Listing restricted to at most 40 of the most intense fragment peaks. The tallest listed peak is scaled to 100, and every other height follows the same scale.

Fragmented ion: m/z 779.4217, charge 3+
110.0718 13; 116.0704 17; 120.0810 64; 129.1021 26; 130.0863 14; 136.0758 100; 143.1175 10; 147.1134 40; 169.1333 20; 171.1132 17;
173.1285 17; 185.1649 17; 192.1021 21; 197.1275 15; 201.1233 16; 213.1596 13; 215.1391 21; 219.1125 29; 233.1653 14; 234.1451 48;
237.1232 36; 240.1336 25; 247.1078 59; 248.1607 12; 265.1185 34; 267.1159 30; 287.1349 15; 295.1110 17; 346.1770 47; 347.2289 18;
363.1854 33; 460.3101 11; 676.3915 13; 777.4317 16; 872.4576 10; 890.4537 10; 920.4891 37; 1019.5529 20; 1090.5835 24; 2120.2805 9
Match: YMTGQPVLVGTVAVE[Methyl]TSELISK
ID confidence: 90%
Runners-up: n/a
PTMs: methylation on E15 | Calculated monoisotopic mass: 2335.2345 Da | Explained intensity: 43% | Bonds covered: 11 of 21 | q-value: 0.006 | Taxon: Bacillus subtilis | Precursor neutral mass: 2335.243 Da | Order taken from the database: Y1-M2, T3-L8, V9-V12, S17-E18
Fragment assignments:
ion	m/z
y1-H2O	129.1021
y1-NH3	130.0863
imm(Y)	136.0758
y1	147.1134
y2	234.1451
a2	267.1159
internal TGQ	287.1349
b2	295.1110
y3	347.2289
y4	460.3101
y6	676.3915
y7	777.4317
b8	890.4537
y8	920.4891
y9	1019.5529
y10	1090.5835

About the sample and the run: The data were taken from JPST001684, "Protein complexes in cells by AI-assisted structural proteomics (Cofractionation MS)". The sample under study is from Bacillus subtilis subsp. subtilis str. 168. For digestion, trypsin was used. Instrument = Q Exactive.